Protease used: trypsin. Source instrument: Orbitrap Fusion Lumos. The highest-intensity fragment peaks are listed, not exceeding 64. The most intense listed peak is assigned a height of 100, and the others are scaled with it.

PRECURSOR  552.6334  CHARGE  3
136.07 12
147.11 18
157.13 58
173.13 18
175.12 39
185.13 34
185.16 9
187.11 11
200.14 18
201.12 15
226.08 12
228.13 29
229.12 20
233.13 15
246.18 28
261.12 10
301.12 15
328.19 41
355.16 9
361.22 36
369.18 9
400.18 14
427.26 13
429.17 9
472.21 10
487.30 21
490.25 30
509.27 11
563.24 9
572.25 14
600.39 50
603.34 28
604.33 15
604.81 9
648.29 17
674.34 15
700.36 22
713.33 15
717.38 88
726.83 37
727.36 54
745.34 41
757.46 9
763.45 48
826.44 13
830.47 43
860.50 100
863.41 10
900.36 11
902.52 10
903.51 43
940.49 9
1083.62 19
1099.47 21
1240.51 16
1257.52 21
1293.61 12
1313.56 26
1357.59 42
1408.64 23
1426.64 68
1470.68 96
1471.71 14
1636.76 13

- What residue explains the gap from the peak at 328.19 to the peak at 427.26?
  Spacing 99.07 -> valine (V), residue mass 99.07.

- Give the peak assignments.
  y1 147.11, y2 246.18, y4 490.25, y5 603.34, y6 717.38, y7 830.47, b2 229.12, b3 328.19, b4 427.26, b7 727.36, b8 826.44, y6-NH3 700.36, a2 201.12, internal QGD 301.12, internal VQGD 400.18, internal NIED 472.21

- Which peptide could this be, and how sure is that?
  1. IDVVQGDVLNIEDVK - 0.99

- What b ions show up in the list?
  b2, b3, b4, b7 and b8.

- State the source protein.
  NAD(P)-binding domain-containing protein (g.32845, A0A1B6FYX7, Cuerna arida), residues 46 to 60.

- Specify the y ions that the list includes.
  y1, y2, y4, y5, y6 and y7.